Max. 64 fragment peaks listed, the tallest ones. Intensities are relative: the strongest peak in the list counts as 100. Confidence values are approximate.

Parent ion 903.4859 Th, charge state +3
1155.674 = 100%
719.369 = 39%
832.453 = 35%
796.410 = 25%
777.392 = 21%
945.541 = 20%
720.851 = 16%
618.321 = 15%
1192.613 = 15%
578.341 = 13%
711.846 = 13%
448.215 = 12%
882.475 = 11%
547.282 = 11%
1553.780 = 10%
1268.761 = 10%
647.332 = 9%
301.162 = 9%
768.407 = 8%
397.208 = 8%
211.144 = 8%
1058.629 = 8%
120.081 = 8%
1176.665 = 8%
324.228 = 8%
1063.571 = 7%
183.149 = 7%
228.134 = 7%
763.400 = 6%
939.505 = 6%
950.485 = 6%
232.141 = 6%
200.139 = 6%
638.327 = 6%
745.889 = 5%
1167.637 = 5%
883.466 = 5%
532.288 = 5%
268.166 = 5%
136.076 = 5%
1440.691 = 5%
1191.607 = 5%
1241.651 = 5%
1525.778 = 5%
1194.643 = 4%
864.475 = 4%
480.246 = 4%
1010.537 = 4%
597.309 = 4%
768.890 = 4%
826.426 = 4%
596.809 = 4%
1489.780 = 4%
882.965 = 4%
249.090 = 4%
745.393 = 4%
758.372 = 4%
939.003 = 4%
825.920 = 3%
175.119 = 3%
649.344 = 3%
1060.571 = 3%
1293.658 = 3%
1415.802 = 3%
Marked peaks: 175.119 (y1 +R); 232.141 (y2 +G); 448.215 (y4 +SE); 547.282 (y5 +V); 618.321 (y6 +A); 719.369 (y7 +T); 832.453 (y8 +L); 945.541 (y9 +L); 1058.629 (y10 +L); 1155.674 (y11 +P); 578.341 (y11^2+); 1268.761 (y12 +L); 1415.802 (y13 +M(ox)); 301.162 (b3 +GSR); 649.344 (b7); 796.410 (b8 +F); 950.485 (b10 +PG); 1063.571 (b11 +L); 532.288 (b11^2+); 1192.613 (b12 +E); 596.809 (b12^2+); 1293.658 (b13 +T); 647.332 (b13^2+); 1440.691 (b14 +M(ox)); 720.851 (b14^2+); 1553.780 (b15 +L); 777.392 (b15^2+); 825.920 (b16^2+ +P); 939.003 (b18^2+ +LL); 638.327 (b13-H2O^2+); 711.846 (b14-H2O^2+); 1489.780 (b15-CH4SO); 1525.778 (a15); 183.149 (int LP-CO); 211.144 (int LP); 249.090 (int TM(ox)); 268.166 (int PGL); 324.228 (int LPL); 397.208 (int PGLE); 120.081 (imm. F); 597.309 (b12^2+ isotope); 826.426 (b16^2+ isotope); 939.505 (b18^2+ isotope)
Best match: GSRPPPGFPGLETM(ox)LPLLLTAVSEGR (confidence 99%)
Calculated monoisotopic mass: 2707.4367 Da
Precursor error: -0.3 ppm
Protein match: Multifunctional protein CAD (CAD, P27708)
Position in protein: 1697-1722
Stretches of unproven order: G1-R3, P4-G7, P9-G10, S23-E24

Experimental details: The sample comes from Homo sapiens. The sample: run type: fraction series; strain: HEK293; material: cells; dose: 250 µg peptide; fraction: 03. Acquired with HCD fragmentation.